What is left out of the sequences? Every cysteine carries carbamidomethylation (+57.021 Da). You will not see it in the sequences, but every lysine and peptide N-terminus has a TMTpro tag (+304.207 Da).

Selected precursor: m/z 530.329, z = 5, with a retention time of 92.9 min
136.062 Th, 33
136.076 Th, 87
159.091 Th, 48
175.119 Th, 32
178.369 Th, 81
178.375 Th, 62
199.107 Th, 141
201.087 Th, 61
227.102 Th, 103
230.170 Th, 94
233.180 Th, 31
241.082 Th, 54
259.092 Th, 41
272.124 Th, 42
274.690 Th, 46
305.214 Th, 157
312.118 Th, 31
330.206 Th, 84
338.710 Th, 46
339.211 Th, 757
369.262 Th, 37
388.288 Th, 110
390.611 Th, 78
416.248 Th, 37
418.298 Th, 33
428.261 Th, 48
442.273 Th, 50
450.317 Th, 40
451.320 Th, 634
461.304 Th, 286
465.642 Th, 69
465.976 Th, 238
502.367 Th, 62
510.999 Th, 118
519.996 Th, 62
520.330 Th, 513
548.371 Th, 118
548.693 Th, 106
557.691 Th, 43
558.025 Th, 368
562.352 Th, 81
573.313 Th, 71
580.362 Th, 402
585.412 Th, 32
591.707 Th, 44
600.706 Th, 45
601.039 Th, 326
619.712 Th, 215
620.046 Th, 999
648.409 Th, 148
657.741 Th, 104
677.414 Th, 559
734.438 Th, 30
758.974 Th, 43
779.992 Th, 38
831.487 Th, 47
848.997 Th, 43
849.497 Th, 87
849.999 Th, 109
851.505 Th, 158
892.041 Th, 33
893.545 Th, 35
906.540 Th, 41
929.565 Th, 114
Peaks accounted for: {"y1 +K": 451.32, "y2 +E": 580.36, "y3 +P": 677.41, "y3^2": 339.21, "b1^2 +K": 369.26, "b2^2 +K": 585.41, "b2^3": 390.61, "b4^3 +PE": 465.98, "b5^2 +Y": 779.99, "b5^3": 520.33, "b6^3 +L": 558.03, "b7^3 +E": 601.04, "b8^2 +G": 929.57, "b8^3": 620.05, "b9^3 +L": 657.74, "y2-H2O": 562.35, "y3-H2O^2": 330.21, "b7-H2O^2": 892.04, "internal-PE-CO": 199.11, "internal-PE": 227.10, "imm. Y": 136.08, "whole tag": 305.21}
Possible peptides:
* KKPEYLEGLPEK (0.99)
Calculated mass: 2646.6103 Da
Bonds covered: 10 of 11
Measured neutral mass: 2646.609 Da
Residues the ladder does not order: P3-E4

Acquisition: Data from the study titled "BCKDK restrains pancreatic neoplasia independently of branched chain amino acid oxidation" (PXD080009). Sample from Mus musculus. Recorded for this sample: material: pancreas tissue; extract: phosphopeptide enrichment (Fe-NTA). The digest was prepared with trypsin. Instrument and fragmentation method: Orbitrap Fusion Lumos, HCD.